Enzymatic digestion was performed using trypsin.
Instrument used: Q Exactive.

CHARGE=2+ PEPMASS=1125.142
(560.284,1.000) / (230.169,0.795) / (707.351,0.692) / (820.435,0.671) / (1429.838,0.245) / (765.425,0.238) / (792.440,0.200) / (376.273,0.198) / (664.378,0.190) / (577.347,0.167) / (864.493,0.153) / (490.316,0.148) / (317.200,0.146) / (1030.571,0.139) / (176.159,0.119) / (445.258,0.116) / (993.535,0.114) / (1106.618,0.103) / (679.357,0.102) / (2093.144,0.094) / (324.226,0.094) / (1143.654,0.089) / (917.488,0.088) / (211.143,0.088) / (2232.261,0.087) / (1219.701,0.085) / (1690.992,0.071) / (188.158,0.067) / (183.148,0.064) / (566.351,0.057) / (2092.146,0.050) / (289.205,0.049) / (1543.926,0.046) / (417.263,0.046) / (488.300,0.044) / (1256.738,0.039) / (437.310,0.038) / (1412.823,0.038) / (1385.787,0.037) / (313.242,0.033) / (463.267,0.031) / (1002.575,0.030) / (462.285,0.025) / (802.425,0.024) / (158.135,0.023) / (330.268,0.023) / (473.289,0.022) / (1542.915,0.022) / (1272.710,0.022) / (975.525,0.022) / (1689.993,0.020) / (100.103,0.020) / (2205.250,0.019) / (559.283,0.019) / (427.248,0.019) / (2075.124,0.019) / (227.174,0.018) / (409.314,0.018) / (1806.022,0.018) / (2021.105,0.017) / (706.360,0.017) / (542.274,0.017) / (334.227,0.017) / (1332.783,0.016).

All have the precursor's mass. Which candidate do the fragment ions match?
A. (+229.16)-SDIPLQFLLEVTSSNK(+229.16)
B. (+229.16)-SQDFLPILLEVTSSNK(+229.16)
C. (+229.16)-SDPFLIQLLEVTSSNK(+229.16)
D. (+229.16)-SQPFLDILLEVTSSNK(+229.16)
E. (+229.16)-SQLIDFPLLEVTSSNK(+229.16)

Candidate B, (+229.16)-SQDFLPILLEVTSSNK(+229.16). A count of matched b and y ions gives 14 for A, 23 for B, 14 for C, 17 for D and 15 for E.

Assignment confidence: 99%
Labelled peaks:
560.28,b3+
230.17,cleaved tag
707.35,b4+
820.44,b5+
1429.84,y11+
765.43,y5+
792.44,a5+
376.27,y1+
664.38,y4+
577.35,y3+
864.49,y6+
490.32,y2+
317.20,b1+
1030.57,b7+
445.26,b2+
993.54,y7+
1106.62,y8+
679.36,a4+
324.23,int LPI
1143.65,b8+
917.49,b6+
211.14,int LP
1219.70,y9+
183.15,int LP-CO
566.35,int PILLE
289.21,a1+
417.26,a2+
1256.74,b9+
437.31,int LPIL
1412.82,y11-NH3+
1385.79,b10+
1002.58,a7+
802.43,b5-H2O+
473.29,y2-NH3+
1542.92,y12+
975.53,y7-H2O+
1689.99,y13+
427.25,b2-H2O+
227.17,int IL
542.27,b3-H2O+
1332.78,y10+